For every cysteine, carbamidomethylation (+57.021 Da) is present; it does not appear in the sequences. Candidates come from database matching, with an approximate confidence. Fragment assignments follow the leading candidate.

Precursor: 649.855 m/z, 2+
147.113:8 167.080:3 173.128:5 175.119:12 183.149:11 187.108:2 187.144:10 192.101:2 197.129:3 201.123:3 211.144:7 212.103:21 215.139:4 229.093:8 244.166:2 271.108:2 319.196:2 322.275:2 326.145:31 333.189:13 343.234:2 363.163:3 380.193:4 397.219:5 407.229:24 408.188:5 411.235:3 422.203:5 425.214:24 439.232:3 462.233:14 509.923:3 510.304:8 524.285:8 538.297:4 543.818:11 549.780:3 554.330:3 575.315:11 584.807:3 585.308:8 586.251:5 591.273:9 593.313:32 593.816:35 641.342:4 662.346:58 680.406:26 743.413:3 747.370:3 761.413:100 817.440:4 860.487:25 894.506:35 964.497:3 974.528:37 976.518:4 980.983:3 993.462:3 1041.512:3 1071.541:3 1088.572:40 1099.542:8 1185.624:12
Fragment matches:
* 175.12 = y1
* 333.19 = y3
* 462.23 = y4
* 575.32 = y5
* 662.35 = y6
* 761.41 = y7
* 860.49 = y8
* 974.53 = y9
* 1088.57 = y10
* 1185.62 = y11
* 593.31 = y11²⁺
* 211.14 = b2
* 439.23 = b4
* 538.30 = b5
* 743.41 = y7-H2O
* 1071.54 = y10-NH3
* 584.81 = y11-NH3²⁺
* 422.20 = b4-NH3
* 183.15 = a2
* 411.24 = a4
* 510.30 = a5
* 641.34 = prec-NH3²⁺
* 173.13 = internal SL-CO
* 187.11 = internal VS
* 201.12 = internal SL
* 212.10 = internal PN
* 229.09 = internal NN
* 326.15 = internal PNN
* 425.21 = internal PNNV
* 524.29 = internal PNNVV
* 593.82 = y11²⁺ isotope
First choice: IPNNVVSLESAR (confidence 99%)
Modifications: none; Explained intensity: 72%; Cleavages seen: 10 of 11; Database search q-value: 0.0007; Peptide ends: one end was not made by the enzyme; Order not shown by the fragments: S10-A11

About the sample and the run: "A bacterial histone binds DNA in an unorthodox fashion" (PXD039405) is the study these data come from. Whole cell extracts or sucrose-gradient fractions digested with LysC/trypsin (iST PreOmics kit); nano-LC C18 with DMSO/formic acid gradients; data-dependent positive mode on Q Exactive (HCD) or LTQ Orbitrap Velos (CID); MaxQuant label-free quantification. The sample: organism: Bdellovibrio bacteriovorus; material: cells; extract: whole cell extract; method: Q Exactive, HCD, 120 min gradient. The proteins had been digested by trypsin. Method used for fragmentation: HCD.